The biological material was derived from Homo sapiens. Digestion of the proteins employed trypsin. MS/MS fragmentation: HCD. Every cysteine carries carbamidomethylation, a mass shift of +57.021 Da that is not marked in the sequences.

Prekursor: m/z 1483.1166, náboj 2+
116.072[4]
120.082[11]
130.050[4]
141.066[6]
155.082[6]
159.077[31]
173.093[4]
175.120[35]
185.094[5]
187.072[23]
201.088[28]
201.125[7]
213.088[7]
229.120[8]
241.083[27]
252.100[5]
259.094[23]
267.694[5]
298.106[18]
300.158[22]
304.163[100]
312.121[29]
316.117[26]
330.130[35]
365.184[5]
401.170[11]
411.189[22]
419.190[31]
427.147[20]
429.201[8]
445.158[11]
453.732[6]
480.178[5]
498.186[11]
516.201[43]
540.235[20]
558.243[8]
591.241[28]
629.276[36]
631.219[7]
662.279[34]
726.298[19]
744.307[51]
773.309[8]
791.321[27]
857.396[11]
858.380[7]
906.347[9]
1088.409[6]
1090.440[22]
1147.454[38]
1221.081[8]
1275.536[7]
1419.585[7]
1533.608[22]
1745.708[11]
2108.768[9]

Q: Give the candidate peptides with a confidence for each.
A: DAEEALDIFESPDGGGSGAGPSDEAGDDER
Chance of being right: 99%
Alternatives: none

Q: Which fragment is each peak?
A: 120.082 [imm(F)], 155.082 [int. GP], 159.077 [a2], 173.093 [int. AE-CO], 175.120 [y1], 185.094 [int. SP], 187.072 [b2], 201.088 [int. AE], 201.125 [int. LD-CO], 213.088 [int. PD], 229.120 [int. LD], 241.083 [int. EE-H2O], 259.094 [int. EE], 298.106 [b3-H2O], 300.158 [int. ALD], 304.163 [y2], 312.121 [int. AEE-H2O], 316.117 [b3], 330.130 [int. AEE], 401.170 [int. AEEA], 419.190 [y3], 427.147 [b4-H2O], 429.201 [int. EALD], 445.158 [b4], 498.186 [b5-H2O], 516.201 [b5], 591.241 [y5], 629.276 [b6], 662.279 [y6], 726.298 [b7-H2O], 744.307 [b7], 773.309 [y7-H2O], 791.321 [y7], 857.396 [b8], 906.347 [y8], 1090.440 [y10], 1147.454 [y11], 1419.585 [y15], 1533.608 [y17], 1745.708 [y19]